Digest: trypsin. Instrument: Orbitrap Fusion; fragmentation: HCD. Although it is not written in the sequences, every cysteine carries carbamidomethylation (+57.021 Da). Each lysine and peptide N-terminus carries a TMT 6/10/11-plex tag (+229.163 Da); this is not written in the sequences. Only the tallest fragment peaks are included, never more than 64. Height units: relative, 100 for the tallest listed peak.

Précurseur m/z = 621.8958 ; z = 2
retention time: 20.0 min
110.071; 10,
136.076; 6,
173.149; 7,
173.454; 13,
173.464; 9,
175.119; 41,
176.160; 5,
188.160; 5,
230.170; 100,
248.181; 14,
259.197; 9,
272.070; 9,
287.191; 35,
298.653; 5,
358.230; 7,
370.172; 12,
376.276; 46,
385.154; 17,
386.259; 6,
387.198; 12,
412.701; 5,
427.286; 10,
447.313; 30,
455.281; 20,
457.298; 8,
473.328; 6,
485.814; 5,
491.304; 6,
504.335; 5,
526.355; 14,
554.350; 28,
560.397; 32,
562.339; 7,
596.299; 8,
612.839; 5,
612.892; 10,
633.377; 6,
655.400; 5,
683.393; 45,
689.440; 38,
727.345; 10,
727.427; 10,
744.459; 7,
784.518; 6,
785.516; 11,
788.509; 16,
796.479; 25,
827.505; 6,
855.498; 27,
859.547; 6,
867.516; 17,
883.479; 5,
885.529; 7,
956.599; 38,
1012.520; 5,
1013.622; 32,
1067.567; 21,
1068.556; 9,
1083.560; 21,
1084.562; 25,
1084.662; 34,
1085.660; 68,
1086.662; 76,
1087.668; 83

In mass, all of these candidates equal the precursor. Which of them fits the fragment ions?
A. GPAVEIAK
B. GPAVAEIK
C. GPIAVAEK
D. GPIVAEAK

It's A: GPAVEIAK.

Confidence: confident, 99%
Marked peaks:
| m/z | ion |
|---|---|
| 230.17 | whole tag |
| 376.28 | y1 |
| 683.39 | b5 |
| 689.44 | y4 |
| 956.60 | y7 |
| 287.19 | b1 |
| 560.40 | y3 |
| 447.31 | y2 |
| 554.35 | b4 |
| 796.48 | b6 |
| 455.28 | b3 |
| 867.52 | b7 |
| 788.51 | y5 |
| 526.36 | a4 |
| 427.29 | a3 |
| 612.89 | precursor-H2O++ |
| 259.20 | a1 |
| 859.55 | y6 |
| 655.40 | a5 |